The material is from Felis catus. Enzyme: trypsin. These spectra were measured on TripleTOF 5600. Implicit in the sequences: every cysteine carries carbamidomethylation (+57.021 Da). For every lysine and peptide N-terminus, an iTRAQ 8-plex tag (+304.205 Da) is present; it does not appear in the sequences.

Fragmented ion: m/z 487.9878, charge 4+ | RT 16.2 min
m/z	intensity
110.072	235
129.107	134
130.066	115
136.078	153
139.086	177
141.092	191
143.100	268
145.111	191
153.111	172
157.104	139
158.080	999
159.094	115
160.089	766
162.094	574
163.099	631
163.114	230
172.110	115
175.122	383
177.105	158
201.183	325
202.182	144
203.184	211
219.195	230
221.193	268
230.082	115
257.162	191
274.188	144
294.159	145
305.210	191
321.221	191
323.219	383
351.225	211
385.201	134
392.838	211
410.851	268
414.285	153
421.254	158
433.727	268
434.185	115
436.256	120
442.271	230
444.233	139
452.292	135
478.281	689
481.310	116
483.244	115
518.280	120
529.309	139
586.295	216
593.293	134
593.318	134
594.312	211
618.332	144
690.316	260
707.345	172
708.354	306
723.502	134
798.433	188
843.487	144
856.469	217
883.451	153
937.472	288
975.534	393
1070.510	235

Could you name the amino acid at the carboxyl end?
It is arginine (R).

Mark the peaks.
175.122,y1
274.188,y2
421.254,y3
478.281,y4
593.293,y5
707.345,y6
442.271,b1
529.309,b2
1070.510,b8
586.295,b9++
257.162,y2-NH3
690.316,y6-NH3
433.727,b6-H2O++
937.472,b7-H2O
414.285,a1
110.072,imm(H)
305.210,whole tag

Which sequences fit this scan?
#1 HSGPNSADTANDGFVR 0.99

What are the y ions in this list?
y1, y2, y3, y4, y5 and y6.